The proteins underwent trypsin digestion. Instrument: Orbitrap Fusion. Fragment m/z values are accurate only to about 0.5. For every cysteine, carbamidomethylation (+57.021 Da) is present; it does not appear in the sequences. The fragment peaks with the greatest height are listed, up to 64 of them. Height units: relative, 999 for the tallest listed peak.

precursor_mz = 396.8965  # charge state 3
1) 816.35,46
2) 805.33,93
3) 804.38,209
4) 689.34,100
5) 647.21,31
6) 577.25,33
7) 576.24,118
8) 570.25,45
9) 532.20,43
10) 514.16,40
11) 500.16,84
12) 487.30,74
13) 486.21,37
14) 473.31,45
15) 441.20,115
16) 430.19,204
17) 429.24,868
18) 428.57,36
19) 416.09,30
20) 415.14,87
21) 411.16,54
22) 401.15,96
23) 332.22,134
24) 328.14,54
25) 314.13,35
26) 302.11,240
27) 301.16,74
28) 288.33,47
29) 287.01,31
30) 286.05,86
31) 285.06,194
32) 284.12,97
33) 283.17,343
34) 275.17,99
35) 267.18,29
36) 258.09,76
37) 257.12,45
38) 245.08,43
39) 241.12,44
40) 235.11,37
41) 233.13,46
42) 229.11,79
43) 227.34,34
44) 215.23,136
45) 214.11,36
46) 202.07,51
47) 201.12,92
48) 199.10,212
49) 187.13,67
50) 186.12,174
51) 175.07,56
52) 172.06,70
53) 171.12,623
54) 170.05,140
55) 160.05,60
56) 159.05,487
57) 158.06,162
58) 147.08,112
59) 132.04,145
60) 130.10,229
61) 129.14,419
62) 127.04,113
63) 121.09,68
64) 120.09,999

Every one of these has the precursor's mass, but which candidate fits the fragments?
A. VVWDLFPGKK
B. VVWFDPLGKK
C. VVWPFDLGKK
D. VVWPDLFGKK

VVWDLFPGKK, option A. Ion types: b and y; matched: 11 for A, 7 for B, 5 for C and 5 for D.

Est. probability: 0.99
Fragment assignments: 147.08 = y1, 275.17 = y2, 332.22 = y3, 429.24 = y4, 215.23 = y4(2+), 576.24 = y5, 689.34 = y6, 804.38 = y7, 199.10 = b2, 500.16 = b4, 129.14 = y1-H2O, 257.12 = y2-H2O, 314.13 = y3-H2O, 171.12 = a2, 120.09 = Imm-F, 159.05 = Imm-W, 430.19 = y4 isotope, 577.25 = y5 isotope, 805.33 = y7 isotope